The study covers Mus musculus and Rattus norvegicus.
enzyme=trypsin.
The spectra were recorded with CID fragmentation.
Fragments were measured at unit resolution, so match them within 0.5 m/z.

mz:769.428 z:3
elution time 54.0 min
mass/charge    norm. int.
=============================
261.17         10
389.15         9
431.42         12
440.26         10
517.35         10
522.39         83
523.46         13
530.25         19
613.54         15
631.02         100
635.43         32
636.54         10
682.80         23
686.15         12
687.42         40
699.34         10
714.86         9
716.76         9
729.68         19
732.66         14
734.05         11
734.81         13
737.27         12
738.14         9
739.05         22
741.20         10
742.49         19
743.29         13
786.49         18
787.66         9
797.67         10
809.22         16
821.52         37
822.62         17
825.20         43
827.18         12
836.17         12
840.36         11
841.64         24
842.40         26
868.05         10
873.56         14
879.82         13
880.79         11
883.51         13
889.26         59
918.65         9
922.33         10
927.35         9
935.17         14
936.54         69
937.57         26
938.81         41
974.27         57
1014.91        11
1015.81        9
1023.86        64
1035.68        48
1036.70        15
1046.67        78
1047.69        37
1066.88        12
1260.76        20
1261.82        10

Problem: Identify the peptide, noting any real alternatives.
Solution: LFVAVKPYQPQVDGEIPLHR
Conf.: 0.99

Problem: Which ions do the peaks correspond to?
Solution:
- 522.39: y4
- 635.43: y5
- 821.52: y7
- 936.54: y8
- 1035.68: y9
- 1260.76: y11
- 631.02: y11(2+)
- 825.20: y14(2+)
- 889.26: y15(2+)
- 938.81: y16(2+)
- 974.27: y17(2+)
- 1023.86: y18(2+)
- 261.17: b2
- 431.42: b4
- 530.25: b5
- 918.65: b8
- 1046.67: b9
- 1066.88: b19(2+)
- 686.15: b12(2+) or y12-18(2+)
- 523.46: y4 M+1
- 822.62: y7 M+1
- 937.57: y8 M+1
- 1036.70: y9 M+1
- 1047.69: b9 M+1
- 1261.82: y11 M+1

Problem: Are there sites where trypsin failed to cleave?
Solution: Zero missed sites.

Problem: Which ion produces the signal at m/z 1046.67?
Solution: m/z 1046.67 represents b9, namely the first 9 residues (LFVAVKPYQ), charge 1+.